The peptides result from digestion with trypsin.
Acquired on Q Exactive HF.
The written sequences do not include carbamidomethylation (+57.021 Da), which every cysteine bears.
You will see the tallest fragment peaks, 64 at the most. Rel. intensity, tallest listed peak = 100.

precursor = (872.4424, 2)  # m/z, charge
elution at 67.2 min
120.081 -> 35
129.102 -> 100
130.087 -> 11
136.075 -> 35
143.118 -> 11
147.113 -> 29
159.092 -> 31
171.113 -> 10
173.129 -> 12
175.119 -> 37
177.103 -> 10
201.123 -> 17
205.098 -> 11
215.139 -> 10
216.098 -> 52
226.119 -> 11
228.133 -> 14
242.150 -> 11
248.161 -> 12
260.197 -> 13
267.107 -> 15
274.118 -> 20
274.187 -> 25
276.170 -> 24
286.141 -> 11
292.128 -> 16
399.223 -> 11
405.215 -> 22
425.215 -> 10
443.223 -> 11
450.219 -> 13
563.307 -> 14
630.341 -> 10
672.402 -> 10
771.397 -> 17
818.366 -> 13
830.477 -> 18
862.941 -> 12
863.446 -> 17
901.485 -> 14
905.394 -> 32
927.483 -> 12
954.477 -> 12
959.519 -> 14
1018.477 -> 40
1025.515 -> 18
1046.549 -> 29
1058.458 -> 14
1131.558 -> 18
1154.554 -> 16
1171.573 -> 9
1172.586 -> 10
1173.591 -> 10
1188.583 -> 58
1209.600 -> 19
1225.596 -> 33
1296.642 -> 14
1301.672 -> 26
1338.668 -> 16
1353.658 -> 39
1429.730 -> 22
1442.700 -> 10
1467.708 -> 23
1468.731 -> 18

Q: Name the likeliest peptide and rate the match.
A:
* SQVGALGILSNGEEDVR, very likely, 90%

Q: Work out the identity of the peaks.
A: y(1) at 175.119; b(2) at 216.098; internal VGA at 228.133; internal GAL at 242.150; y(2) at 274.187; b(5)-H2O at 425.215; b(5) at 443.223; y(7) at 818.366; precursor-H2O++ at 863.446; y(8) at 905.394; y(9) at 1018.477; y(10) at 1131.558; y(11) at 1188.583; b(13)-NH3 at 1209.600; y(12) at 1301.672; y(14) at 1429.730
Apparently also in the isolation window: GFSVGSYSESAGVEVIR (2+, m/z 872.43): b(2) at 205.098; b(3) at 292.128; y(6) at 672.402; y(8) at 830.477; y(9) at 959.519; y(10) at 1046.549; y(12) at 1296.642; y(13) at 1353.658